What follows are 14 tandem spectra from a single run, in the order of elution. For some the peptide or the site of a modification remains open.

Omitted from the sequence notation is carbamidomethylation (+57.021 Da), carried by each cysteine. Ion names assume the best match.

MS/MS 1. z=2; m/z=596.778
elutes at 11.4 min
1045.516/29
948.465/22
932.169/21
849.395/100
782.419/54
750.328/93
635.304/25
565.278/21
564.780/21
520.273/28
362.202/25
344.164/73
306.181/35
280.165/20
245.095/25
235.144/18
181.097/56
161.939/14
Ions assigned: y(3) +SQK (362.202) | y(5) +GT (520.273) | y(6) +D (635.304) | y(7) +D (750.328) | y(8) +V (849.395) | y(9) +V (948.465) | y(10) +P (1045.516) | b(2) +M(ox)P (245.095) | b(3) +V (344.164) | b(2)-CH4SO (181.097) | b(3)-CH4SO (280.165) | prec-CH4SO^2 (564.780) | prec-CH4SO^2 13C (565.278)
ID: M(ox)PVVDDGTSQK (confidence 0.99)
Theoretical neutral mass: 1191.5442 Da
Protein match: ATP-dependent Clp protease proteolytic subunit (THAPSDRAFT_866, B8CGM1)
Position in protein: 1-11

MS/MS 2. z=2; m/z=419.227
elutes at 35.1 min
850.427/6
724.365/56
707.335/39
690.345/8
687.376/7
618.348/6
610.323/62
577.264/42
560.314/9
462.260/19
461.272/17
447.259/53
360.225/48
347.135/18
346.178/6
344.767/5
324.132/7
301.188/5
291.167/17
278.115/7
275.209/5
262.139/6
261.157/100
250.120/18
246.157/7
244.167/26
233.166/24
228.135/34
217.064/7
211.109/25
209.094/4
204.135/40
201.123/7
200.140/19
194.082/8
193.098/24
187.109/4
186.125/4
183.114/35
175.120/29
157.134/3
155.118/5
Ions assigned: y(2) +GK (204.135) | y(3) +G (261.157) | y(4) +V (360.225) | y(5) +S (447.259) | y(6) +Y (610.323) | y(7) +N (724.365) | b(2) +LN (228.135) | y(2)-H2O (186.125) | y(2)-NH3 (187.109) | y(7)-NH3 (707.335) | b(2)-NH3 (211.109) | a(2) (200.140) | int(NY-CO) (250.120) | int(NY) (278.115)
ID: LNYSVGGK (confidence 0.99)
Theoretical neutral mass: 836.4392 Da
Protein match: Beta'-coat protein (COP3, B8C0Z9)
Position in protein: 587-594

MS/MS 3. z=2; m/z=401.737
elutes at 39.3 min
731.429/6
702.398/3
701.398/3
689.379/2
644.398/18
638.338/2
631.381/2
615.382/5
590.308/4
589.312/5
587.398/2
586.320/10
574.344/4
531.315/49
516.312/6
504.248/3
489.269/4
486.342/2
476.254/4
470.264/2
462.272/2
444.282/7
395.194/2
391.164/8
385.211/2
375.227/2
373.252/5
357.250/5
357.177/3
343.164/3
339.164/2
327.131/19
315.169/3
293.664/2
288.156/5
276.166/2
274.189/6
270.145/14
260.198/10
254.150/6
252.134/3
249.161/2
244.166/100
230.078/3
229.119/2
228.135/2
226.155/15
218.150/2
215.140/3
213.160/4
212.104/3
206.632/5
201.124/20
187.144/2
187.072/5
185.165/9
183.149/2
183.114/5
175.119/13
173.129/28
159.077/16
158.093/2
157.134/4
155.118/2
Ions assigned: y(2) +PK (244.166) | y(3) +I (357.250) | y(4) +S (444.282) | y(5) +S (531.315) | y(6) +I (644.398) | y(7) +S (731.429) | b(2) +AS (159.077) | y(2)-H2O (226.155) | b(3)-H2O (254.150) | int(SI-CO) (173.129) | int(SI-H2O) (183.114) | int(SI) (201.124) | int(SIS-H2O) (270.145) | int(SIS) (288.156) | int(SSIP) (385.211)
ID: ASISSIPK (confidence 0.99)
Theoretical neutral mass: 801.4596 Da
Protein match: Chalcone isomerase domain-containing protein (THAPSDRAFT_1254, B8BQE2)
Position in protein: 75-82

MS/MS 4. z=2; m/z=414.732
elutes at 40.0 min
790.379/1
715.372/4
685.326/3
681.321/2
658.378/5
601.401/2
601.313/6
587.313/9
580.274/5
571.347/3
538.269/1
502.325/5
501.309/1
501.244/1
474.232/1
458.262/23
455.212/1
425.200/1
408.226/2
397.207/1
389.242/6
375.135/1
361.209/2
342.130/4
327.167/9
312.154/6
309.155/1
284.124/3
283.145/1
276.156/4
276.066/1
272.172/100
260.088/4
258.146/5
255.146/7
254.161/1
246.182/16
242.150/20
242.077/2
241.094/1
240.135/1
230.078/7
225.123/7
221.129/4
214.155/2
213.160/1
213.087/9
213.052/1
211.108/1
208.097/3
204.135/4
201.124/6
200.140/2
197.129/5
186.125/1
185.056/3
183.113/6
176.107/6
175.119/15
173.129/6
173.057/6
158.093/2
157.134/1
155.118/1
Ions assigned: y(1) +R (175.119) | y(2) +P (272.172) | y(4) +SD (474.232) | y(5) +I (587.313) | y(6) +Q (715.372) | b(2) +LQ (242.150) | y(1)-NH3 (158.093) | y(2)-H2O (254.161) | y(2)-NH3 (255.146) | b(2)-NH3 (225.123) | a(2) (214.155) | int(IS-CO) (173.129) | int(IS-H2O) (183.113) | int(IS) (201.124) | int(DP) (213.087)
ID: LQISDPR (confidence 0.98)
Theoretical neutral mass: 827.4501 Da
Protein match: FAS1 domain-containing protein (THAPSDRAFT_260762, B8BSW9)
Position in protein: 20-26

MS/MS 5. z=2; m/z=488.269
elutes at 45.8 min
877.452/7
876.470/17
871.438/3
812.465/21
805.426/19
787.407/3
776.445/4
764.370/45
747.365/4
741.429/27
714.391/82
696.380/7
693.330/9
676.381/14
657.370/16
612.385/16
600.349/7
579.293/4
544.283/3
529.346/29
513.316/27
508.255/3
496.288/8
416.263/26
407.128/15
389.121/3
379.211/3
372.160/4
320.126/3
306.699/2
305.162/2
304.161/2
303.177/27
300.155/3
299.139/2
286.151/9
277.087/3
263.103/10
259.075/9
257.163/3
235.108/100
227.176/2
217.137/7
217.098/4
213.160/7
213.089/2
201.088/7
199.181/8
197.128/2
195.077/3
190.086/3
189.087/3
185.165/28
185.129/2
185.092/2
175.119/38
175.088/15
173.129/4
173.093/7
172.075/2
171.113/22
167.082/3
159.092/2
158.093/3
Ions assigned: y(1) +R (175.119) | y(2) +Q (303.177) | y(3) +L (416.263) | y(4) +L (529.346) | y(5) +M(ox) (676.381) | y(6) +E (805.426) | y(7) +A (876.470) | b(2) +VA (171.113) | b(3) +E (300.155) | y(1)-NH3 (158.093) | y(2)-NH3 (286.151) | y(5)-CH4SO (612.385) | y(6)-CH4SO (741.429) | y(6)-H2O (787.407) | y(7)-CH4SO (812.465)
ID: VAEM(ox)LLQR (confidence 0.99)
Theoretical neutral mass: 974.5219 Da
Protein match: Aldehyde dehydrogenase (ALD2, B5YLY2)
Position in protein: 269-276

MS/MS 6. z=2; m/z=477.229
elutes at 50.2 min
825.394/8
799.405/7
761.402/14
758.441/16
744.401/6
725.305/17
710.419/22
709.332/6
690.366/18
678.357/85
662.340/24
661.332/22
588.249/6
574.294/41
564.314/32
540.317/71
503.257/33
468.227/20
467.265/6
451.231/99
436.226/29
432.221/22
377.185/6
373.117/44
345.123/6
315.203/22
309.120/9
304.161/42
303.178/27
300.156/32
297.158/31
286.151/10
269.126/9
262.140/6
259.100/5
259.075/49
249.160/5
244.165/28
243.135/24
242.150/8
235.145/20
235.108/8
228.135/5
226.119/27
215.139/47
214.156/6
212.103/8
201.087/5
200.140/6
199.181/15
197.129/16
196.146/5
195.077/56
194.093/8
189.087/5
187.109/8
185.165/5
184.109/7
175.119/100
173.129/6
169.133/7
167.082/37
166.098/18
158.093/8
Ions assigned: y(1) +R (175.119) | y(2) +E (304.161) | y(3) +F (451.231) | y(4) +L (564.314) | y(5) +N (678.357) | y(6) +M(ox) (825.394) | y(1)-NH3 (158.093) | y(2)-H2O (286.151) | y(5)-NH3 (661.332) | b(2)-CH4SO (212.103) | b(2)-NH3 (259.075) | b(3)-NH3 (373.117) | prec-H2O^2 (468.227)
ID: QM(ox)NLFER (confidence 0.99)
Theoretical neutral mass: 952.4437 Da
Protein match: Uncharacterized protein (THAPSDRAFT_21348, B8BUT8)
Position in protein: 189-195

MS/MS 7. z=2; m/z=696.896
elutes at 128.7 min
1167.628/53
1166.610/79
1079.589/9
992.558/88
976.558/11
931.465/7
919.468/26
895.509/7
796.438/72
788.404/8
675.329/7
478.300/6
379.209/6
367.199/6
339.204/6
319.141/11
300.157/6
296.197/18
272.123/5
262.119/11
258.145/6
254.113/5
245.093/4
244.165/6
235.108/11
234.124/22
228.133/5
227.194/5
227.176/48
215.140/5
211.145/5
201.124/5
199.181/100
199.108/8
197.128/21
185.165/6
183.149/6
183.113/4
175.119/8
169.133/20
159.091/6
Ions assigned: y(1) +R (175.119) | y(6) (796.438) | y(7) +V (895.509) | y(8) +P (992.558) | y(9) +S (1079.589) | b(2) +LL (227.176) | b(3)-H2O (296.197) | a(2) (199.181) | int(PV-CO) (169.133) | int(LS-H2O) (183.113) | int(PL-CO) (183.149) | int(PV) (197.128) | int(LS) (201.124) | int(PL) (211.145) | int(SSP-H2O) (254.113) | int(SSP) (272.123)
ID: LLSSPVPLFYTR (confidence 0.99)
Theoretical neutral mass: 1391.7813 Da
Protein match: Uncharacterized protein (THAPSDRAFT_4820, B8C0D9)
Position in protein: 307-318

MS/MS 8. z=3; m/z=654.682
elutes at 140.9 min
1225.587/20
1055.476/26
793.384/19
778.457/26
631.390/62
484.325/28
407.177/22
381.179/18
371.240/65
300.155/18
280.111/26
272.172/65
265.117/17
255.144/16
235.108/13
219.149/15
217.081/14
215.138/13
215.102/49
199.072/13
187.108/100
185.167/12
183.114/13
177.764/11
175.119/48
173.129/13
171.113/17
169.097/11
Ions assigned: y(1) +R (175.119) | y(2) +P (272.172) | y(3) +V (371.240) | y(4) +L (484.325) | y(5) +F (631.390) | y(6) +F (778.457) | b(2) +DV (215.102) | y(2)-NH3 (255.144) | a(2) (187.108) | int(IG) (171.113) | int(GLE) (300.155)
ID: DVVSNIGLEQEFFLVPR (confidence 0.90)
Theoretical neutral mass: 1961.0258 Da
Protein match: GS catalytic domain-containing protein (GLNN, B8CGK1)
Position in protein: 123-139

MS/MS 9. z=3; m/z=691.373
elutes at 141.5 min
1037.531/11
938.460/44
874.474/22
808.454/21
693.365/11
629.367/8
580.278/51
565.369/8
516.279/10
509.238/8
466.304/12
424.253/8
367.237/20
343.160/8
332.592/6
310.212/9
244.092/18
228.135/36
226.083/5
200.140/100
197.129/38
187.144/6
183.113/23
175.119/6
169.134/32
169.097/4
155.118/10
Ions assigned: y(4) (509.238) | y(5) +A (580.278) | y(6) +L (693.365) | y(9) +GST (938.460) | y(10) +V (1037.531) | y(17)^2 (874.474) | b(2) +NL (228.135) | b(4) +PV (424.253) | y(5)-CH4SO (516.279) | y(6)-CH4SO (629.367) | a(2) (200.140) | int(PV-CO) (169.134) | int(PV) (197.129) | int(NE-H2O) (226.083) | int(NE) (244.092) | int(LPV) (310.212) | int(VNE) (343.160) | int(PVIG) (367.237) | int(PVIGV) (466.304) | int(PVIGVV) (565.369)
ID: NLPVIGVVNEVGSTLANM(ox)TK (confidence 0.90)
Theoretical neutral mass: 2071.0983 Da
Protein match: Glutamine--fructose-6-phosphate aminotransferase [isomerizing] (GFA_2, B8CDW8)
Position in protein: 458-477

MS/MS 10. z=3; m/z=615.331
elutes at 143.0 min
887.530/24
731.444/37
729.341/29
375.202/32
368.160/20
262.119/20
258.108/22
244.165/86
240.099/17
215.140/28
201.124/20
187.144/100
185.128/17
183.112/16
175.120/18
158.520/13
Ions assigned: y(2) +PK (244.165) | y(6) (731.444) | y(8) +GV (887.530) | b(2) +TL (215.140) | b(6) (729.341) | a(2) (187.144) | int(EQ-H2O) (240.099) | int(EQ) (258.108) | int(FN) (262.119) | int(FNL) (375.202)
ID: TLEQQEVEGVFNLLPK (confidence 0.90)
Theoretical neutral mass: 1842.9727 Da
Protein match: Small ribosomal subunit protein uS2c (rps2, A0T0Q8)
Position in protein: 117-132

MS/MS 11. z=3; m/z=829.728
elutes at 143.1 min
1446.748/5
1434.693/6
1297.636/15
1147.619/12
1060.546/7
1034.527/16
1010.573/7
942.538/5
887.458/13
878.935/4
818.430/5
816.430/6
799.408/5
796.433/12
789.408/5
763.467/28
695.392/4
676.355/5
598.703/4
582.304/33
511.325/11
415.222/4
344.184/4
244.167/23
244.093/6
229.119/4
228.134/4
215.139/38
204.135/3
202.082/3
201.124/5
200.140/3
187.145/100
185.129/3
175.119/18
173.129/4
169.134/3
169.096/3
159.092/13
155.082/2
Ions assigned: y(1) +R (175.119) | y(4) +PFY (582.304) | y(5) +L (695.392) | y(6) +T (796.433) | y(8) +TL (1010.573) | y(11) +GDD (1297.636) | y(12) +H (1434.693) | b(2) +TL (215.139) | b(3) +E (344.184) | a(2) (187.145) | imm(W) (159.092)
ID: TLEGWM(ox)GVYHGDDTLTLPFYR (confidence 0.90)
Theoretical neutral mass: 2486.1576 Da
Protein match: Uncharacterized protein (THAPSDRAFT_22483, B8C0M3)
Position in protein: 425-445

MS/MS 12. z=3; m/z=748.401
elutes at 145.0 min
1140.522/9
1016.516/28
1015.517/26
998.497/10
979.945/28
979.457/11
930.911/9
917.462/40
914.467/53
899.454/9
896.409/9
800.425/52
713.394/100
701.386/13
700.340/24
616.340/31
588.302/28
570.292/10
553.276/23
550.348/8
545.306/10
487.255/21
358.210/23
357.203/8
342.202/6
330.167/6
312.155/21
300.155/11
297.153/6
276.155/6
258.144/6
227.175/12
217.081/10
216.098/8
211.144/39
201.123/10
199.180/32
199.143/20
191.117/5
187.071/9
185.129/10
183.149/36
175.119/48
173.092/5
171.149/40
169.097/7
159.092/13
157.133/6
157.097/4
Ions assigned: y(1) +R (175.119) | y(4) +QLE (545.306) | y(5) +A (616.340) | y(6) +P (713.394) | y(6)^2 (357.203) | y(7) +S (800.425) | y(8) +N (914.467) | y(9) +T (1015.517) | b(2) +VV (199.143) | y(9)-NH3 (998.497) | a(2) (171.149) | int(PA) (169.097) | int(PL-CO) (183.149) | int(PL) (211.144) | int(TN) (216.098) | int(TD) (217.081) | int(PAQ) (297.153) | int(LTD-H2O) (312.155) | int(LTD) (330.167) | int(PLF) (358.210) | int(PLFE) (487.255) | int(PLFET) (588.302) | int(PLFETL) (701.386) | y(9) 13C (1016.516)
ID: VVPLFETLTDLTNSPAQLER (confidence 0.90)
Theoretical neutral mass: 2242.1845 Da

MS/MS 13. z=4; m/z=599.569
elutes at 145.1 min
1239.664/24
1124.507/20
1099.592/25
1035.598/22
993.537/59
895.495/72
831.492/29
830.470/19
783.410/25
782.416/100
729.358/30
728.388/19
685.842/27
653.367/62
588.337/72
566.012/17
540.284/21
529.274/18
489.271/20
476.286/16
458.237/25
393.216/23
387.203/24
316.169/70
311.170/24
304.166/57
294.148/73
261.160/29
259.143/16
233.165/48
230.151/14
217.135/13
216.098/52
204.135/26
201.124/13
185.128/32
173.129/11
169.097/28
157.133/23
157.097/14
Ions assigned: y(6) (588.337) | y(8) +NK (830.470) | y(9) +Y (993.537) | y(11) +FV (1239.664) | b(8) (729.358) | y(2)-NH3 (201.124)
ID: AAEPAFAAVLSQFVYNKPVSSAK (confidence 0.60); else anything else (confidence 0.40)

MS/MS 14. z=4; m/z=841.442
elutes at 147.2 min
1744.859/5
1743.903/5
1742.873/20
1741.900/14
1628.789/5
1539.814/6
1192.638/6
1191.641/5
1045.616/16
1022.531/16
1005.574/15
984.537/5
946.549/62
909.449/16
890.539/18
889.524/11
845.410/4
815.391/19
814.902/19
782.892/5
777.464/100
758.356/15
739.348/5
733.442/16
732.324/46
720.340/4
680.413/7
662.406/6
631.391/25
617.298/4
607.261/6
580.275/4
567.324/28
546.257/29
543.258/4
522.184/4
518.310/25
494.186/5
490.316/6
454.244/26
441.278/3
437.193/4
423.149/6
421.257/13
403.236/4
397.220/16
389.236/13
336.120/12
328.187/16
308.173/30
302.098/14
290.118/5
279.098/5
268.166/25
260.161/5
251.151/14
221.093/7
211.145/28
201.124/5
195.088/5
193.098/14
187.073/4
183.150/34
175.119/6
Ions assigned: y(2) +LQ (260.161) | y(3) +H (397.220) | y(4) +G (454.244) | y(5) +I (567.324) | y(6) +I (680.413) | y(7) +P (777.464) | y(7)^2 (389.236) | y(8) +L (890.539) | y(9) +D (1005.574) | y(11) +DA (1191.641) | b(3) +AAM(ox) (290.118) | b(6) +M(ox)GI (607.261) | b(7) +L (720.340) | b(14)^2 (758.356) | b(15) +I (1628.789) | b(15)^2 (814.902) | b(6)-CH4SO (543.258) | int(PLG) (268.166) | int(DAD) (302.098) | int(IGH) (308.173) | int(GYD) (336.120) | int(IIGH) (421.257) | int(PIIGH) (518.310) | int(PLGYD) (546.257) | int(PLGYDA) (617.298) | int(PIIGHL) (631.391) | y(11) 13C (1192.638)
ID: AAM(ox)M(ox)GILGLMVHEEIIPLGYDADLPIIGHLQ (confidence 0.90)
Theoretical neutral mass: 3361.7124 Da

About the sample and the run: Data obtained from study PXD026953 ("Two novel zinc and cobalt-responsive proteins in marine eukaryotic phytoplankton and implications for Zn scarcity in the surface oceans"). Log-phase biomass pooled from duplicate cultures; SDS/HEPES lysis, DTT/iodoacetamide, magnetic bead (SP3-like) cleanup, overnight trypsin digestion; reverse-phase LC-MS/MS on a Q Exactive, technical triplicate injections, spectral counting. Sample details: organism: Thalassiosira pseudonana; strain: CCMP1335; material: whole cells; treatment: cobalt added (no zinc); time: log phase; medium: EDTA-buffered trace metal seawater medium. Enzyme used for proteolysis: trypsin. Instrument used: Q Exactive.